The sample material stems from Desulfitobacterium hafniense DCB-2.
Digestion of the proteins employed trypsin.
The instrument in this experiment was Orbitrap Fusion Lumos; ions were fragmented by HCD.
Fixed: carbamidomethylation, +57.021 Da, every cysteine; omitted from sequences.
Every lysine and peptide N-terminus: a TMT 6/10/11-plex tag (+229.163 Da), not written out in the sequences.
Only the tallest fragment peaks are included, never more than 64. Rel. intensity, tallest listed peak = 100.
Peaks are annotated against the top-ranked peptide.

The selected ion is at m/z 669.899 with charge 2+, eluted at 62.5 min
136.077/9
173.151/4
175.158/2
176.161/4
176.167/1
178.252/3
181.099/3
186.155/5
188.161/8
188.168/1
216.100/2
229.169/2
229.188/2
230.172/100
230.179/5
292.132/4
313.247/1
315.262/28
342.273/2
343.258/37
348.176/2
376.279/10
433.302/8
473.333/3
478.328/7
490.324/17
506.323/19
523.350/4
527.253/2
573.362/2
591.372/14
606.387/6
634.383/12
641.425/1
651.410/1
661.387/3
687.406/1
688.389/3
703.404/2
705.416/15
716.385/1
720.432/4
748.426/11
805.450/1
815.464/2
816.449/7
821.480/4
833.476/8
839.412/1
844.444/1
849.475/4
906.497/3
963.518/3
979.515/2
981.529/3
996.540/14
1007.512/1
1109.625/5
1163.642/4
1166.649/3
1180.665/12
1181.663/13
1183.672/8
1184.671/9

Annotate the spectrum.
136.08 (Y immonium); 216.10 (internal-NT); 230.17 (tag ion); 292.13 (internal-YQ); 315.26 (a1); 343.26 (b1); 376.28 (y1); 433.30 (y2); 478.33 (a2); 490.32 (y3); 506.32 (b2); 573.36 (y4-H2O); 591.37 (y4); 606.39 (a3); 634.38 (b3); 661.39 (parent-NH3++); 687.41 (y5-H2O); 688.39 (y5-NH3); 705.42 (y5); 720.43 (a4); 748.43 (b4); 815.46 (y6-H2O); 816.45 (y6-NH3); 821.48 (a5); 833.48 (y6); 849.48 (b5); 906.50 (b6); 963.52 (b7); 979.52 (y7-NH3); 996.54 (y7)

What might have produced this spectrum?
1) LYQNTGGK [99%]

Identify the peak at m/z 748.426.
At m/z 748.426: b4, corresponding to the first 4 residues (LYQN), charge 1+.

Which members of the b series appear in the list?
b1, b2, b3, b4, b5, b6 and b7.

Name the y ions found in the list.
y1, y2, y3, y4, y5, y6 and y7.

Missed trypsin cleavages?
Zero missed sites.